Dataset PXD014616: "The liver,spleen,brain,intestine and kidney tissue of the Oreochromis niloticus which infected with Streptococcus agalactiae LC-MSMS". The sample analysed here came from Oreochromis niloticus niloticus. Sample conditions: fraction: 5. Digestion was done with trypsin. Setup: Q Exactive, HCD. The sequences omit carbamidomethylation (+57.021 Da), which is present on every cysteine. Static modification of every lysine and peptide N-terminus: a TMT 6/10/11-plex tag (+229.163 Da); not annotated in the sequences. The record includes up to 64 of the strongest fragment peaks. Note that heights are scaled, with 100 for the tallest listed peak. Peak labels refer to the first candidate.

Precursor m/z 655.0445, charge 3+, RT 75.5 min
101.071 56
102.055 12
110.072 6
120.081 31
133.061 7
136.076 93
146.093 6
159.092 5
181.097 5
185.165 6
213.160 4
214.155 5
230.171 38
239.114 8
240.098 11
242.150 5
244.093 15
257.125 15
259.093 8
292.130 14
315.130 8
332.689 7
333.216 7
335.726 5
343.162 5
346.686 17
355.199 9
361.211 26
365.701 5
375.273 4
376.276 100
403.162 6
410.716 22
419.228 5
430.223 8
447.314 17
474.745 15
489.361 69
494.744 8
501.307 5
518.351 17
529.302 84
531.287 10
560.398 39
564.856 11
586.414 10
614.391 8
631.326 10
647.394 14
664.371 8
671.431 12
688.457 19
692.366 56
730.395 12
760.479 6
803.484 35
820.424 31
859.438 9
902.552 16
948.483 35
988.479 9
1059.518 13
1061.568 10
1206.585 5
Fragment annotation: y1 (376.276), y2 (489.361), y3 (560.398), y4 (688.457), y5 (803.484), y6 (902.552), b1 (361.211), b3 (529.302), b4 (692.366), b5 (820.424), b6 (948.483), b7 (1061.568), y4-NH3 (671.431), a1 (333.216), a3 (501.307), a4 (664.371), int(LV-CO) (185.165), int(LV) (213.160), int(QL-CO) (214.155), int(QL) (242.150), int(DQ) (244.093), int(QQ) (257.125), int(YQ) (292.130), int(DQA) (315.130), int(VDQ) (343.162), imm Q (101.071), imm Y (136.076), whole tag (230.171)
Potential peptides:
1) MPAYQQLVDQAIK (prob. 0.99)
Molecular formula: C83[13C]8H149N19[15N]2O24S
Error: +5.2 ppm
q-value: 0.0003
Protein: Transaldolase (TALDO1, A0A669DVG3)
Observed mass: 1962.112 Da
Residues whose order the peaks leave open: P2-A3
Apparently also in the isolation window: TGENVEEAFLEAAK (3+), giving y2 (447.314), y3 (518.351), b4 (631.326), y4 (647.394), b5 (730.395), y5 (760.479), b6 (859.438), b7 (988.479), b8 (1059.518), b9 (1206.585)